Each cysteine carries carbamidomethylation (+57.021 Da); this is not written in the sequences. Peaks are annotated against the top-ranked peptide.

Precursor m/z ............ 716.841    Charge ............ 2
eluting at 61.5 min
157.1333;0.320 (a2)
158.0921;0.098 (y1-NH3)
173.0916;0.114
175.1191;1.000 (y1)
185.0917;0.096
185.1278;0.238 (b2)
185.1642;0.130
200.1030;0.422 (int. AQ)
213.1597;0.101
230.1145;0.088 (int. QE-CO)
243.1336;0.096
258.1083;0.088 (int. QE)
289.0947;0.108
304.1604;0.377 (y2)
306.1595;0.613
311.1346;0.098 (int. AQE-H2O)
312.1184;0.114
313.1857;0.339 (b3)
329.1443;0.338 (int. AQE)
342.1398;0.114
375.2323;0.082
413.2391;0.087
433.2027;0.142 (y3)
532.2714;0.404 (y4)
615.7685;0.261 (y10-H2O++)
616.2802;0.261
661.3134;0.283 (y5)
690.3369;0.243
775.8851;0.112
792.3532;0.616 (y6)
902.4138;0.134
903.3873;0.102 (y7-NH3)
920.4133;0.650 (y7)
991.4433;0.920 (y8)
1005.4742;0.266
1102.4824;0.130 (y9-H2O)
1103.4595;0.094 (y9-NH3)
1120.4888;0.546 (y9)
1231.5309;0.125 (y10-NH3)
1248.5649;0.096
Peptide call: LAQEAQMEVEER, 99%
PTMs: none
Theoretical neutral mass: 1431.6664 Da
Bond coverage: 10 of 11
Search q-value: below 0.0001
Source protein: Probable branched-chain-amino-acid aminotransferase (SPO3604, Q5LMF9)
Organism: Ruegeria pomeroyi
Neutral mass: 1431.667 Da

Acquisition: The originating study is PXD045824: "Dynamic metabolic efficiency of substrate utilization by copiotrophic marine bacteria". Species in the dataset: Alteromonas macleodii and Ruegeria pomeroyi DSS-3. Recorded for this sample: strain: DSS-3; material: cells; medium: acetate. Proteolysis was carried out with trypsin. Spectra from Orbitrap Fusion.